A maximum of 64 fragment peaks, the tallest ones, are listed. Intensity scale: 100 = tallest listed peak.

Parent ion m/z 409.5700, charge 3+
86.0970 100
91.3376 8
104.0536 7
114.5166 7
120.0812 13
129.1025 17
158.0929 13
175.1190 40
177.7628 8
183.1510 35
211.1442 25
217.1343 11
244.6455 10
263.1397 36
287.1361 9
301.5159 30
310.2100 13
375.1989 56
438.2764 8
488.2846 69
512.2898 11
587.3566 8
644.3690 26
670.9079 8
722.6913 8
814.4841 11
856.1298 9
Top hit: MAPIVAGVLAER
Reliability: firm
Calculated mass: 1225.6853 Da | Precursor error: +2.4 ppm | Backbone bonds with an ion: 7 of 11 | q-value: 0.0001 | Protein's organism: Streptomyces peucetius | Neutral mass: 1225.688 Da | Order taken from the database: M1-I4, A10-E11
Fragment annotation:
imm(L/I): 86.0970
imm(M): 104.0536
y1-NH3: 158.0929
y1: 175.1190
internal PI-CO: 183.1510
internal PI: 211.1442
y4^2: 244.6455
y2-NH3: 287.1361
y3: 375.1989
y4: 488.2846
b5: 512.2898
y5: 587.3566
y6: 644.3690
y8: 814.4841

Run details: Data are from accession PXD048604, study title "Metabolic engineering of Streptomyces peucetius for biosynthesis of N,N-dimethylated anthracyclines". The sample was obtained from Streptomyces peucetius subsp. caesius. Protease: trypsin. Recorded with HCD fragmentation (instrument: Q Exactive HF).